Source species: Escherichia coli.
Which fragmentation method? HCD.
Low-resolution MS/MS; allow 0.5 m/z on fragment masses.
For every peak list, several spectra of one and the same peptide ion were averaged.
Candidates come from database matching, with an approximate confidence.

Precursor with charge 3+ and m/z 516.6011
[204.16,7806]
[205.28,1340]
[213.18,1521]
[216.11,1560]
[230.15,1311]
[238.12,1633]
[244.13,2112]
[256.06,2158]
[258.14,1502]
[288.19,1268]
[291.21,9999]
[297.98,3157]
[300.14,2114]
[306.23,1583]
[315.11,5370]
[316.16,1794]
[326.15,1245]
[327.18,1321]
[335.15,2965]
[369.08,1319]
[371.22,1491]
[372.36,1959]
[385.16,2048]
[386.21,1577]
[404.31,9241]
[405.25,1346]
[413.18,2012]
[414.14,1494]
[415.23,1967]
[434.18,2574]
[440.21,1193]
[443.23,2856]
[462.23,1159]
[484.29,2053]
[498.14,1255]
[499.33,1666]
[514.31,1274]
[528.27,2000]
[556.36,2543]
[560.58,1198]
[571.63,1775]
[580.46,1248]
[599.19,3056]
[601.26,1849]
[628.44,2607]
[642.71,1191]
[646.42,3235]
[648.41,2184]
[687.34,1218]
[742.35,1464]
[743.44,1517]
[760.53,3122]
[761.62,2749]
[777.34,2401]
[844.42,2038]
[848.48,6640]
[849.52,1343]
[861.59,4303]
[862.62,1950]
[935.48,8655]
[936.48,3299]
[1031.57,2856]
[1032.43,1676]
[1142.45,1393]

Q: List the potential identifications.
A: IAWQGMTNELLSGK (near certain, 99%)

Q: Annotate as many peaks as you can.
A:
y2 204.16
y3 291.21
b3 371.22
y4 404.31
y4 13C 405.25
b4 499.33
b5 556.36
y6-H2O 628.44
y6 646.42
b6 687.34
y7-NH3 743.44
y7 760.53
y8 861.59
y8 13C 862.62
b9 or y10-H2O 1031.57

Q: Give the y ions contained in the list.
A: y2, y3, y4, y6, y7 and y8.

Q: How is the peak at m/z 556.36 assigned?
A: The signal at m/z 556.36 is annotated b5: the first 5 residues (IAWQG), charge 1+.

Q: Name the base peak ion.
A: m/z 291.21 represents y3, namely the last 3 residues (SGK), charge 1+.

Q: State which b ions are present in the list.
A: b3, b4, b5 and b6.